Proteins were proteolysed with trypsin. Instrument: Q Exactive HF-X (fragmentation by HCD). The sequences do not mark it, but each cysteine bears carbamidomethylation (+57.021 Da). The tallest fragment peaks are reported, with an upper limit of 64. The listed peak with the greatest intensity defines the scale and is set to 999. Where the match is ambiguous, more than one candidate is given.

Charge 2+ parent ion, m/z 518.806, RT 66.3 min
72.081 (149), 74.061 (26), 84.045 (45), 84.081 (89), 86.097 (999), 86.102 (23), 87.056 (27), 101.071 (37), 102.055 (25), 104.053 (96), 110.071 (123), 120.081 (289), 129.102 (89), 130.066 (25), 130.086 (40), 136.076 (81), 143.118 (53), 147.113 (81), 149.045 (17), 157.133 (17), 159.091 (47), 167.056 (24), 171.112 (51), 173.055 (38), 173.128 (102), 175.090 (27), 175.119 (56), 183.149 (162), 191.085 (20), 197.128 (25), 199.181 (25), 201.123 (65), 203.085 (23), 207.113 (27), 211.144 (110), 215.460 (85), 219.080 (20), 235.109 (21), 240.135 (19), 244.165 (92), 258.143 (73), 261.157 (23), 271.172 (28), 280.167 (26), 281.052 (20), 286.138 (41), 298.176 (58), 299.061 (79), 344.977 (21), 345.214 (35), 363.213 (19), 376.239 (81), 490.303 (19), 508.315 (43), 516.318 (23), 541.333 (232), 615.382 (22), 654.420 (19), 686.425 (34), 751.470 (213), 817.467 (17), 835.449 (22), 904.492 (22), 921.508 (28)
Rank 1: N(deam)GIPLPVTPK (almost certain, 98%)
Matched intensity: 66%
Backbone bonds with an ion: 7 of 9
Neutral mass: 1035.597 Da
Order taken from the database: N1-G2, P6-V7
Peak labels: 72.081 (Imm-V), 74.061 (Imm-T), 84.081 (Imm-K-NH3), 86.097 (Imm-L/I), 129.102 (y1-H2O), 130.086 (y1-NH3), 143.118 (internal GI-CO), 147.113 (y1), 171.112 (internal GI), 173.055 (b2), 173.128 (internal VT-CO), 183.149 (internal IP-CO), 197.128 (internal PV), 201.123 (internal VT), 211.144 (internal IP), 244.165 (y2), 258.143 (a3), 271.172 (y5++), 280.167 (internal PVT-H2O), 286.138 (b3), 298.176 (internal PVT), 345.214 (y3), 376.239 (y7++), 508.315 (internal PLPVT), 541.333 (y5), 654.420 (y6), 751.470 (y7)